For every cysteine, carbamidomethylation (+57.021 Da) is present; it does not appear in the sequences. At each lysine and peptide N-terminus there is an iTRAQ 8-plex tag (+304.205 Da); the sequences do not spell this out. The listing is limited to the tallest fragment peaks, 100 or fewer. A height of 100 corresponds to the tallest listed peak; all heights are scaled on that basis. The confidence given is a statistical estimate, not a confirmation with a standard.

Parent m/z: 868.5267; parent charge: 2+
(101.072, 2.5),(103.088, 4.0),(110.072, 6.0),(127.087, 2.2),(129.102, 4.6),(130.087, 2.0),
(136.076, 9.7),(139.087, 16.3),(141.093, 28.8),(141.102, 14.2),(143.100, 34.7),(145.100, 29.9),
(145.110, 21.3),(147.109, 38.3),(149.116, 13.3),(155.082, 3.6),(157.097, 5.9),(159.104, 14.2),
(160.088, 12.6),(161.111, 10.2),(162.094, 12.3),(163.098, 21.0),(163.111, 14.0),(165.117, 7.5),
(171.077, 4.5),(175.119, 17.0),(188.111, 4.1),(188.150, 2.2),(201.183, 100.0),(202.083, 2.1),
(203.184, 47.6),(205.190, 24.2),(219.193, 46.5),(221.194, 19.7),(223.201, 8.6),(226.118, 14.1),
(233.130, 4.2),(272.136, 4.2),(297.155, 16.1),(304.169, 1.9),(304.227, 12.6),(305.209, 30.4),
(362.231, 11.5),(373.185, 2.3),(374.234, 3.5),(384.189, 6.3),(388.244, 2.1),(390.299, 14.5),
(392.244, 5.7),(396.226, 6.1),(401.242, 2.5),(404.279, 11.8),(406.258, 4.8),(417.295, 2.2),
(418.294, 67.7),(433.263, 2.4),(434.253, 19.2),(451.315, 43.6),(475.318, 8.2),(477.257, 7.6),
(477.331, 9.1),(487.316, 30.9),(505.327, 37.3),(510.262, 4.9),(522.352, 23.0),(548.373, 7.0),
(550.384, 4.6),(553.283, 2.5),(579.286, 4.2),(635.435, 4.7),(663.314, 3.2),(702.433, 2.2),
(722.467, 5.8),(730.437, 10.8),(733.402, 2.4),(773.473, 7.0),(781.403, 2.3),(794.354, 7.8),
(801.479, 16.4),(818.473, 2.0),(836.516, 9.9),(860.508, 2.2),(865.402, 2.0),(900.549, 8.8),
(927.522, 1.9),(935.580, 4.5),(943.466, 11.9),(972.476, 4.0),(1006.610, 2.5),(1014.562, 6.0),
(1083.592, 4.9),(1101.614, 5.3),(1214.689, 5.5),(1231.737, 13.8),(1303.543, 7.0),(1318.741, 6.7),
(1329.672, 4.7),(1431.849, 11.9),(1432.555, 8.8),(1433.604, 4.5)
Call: LSPQAVNSIAK (almost certain)
Formula: C63[13C]14H134N20[15N]2O22; Monoisotopic mass: 1735.0453 Da; Explained intensity: 32%; Cleavages seen: 9 of 10; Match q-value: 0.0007; Source protein: Sorcin (SRI, P30626); Order taken from the database: P3-Q4
Peak annotations:
imm. Q 101.072
internal PQA 297.155
tag ion 305.209
a1 390.299
b1 418.294
y1 451.315
a2 477.331
b2-H2O 487.316
b2 505.327
internal PQAVN 510.262
y2 522.352
y3 635.435
y4 722.467
b4 730.437
a5 773.473
b5 801.479
y5 836.516
b6 900.549
y6 935.580
y7 1006.610
b8-H2O 1083.592
b8 1101.614
b9 1214.689
y9 1231.737
y10 1318.741

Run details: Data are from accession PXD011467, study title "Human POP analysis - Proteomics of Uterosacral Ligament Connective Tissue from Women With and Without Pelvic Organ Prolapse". This one is from Homo sapiens. Sample conditions: material: uterosacral ligament connective tissue. The proteins were cleaved with trypsin. The measurements were made on Q Exactive.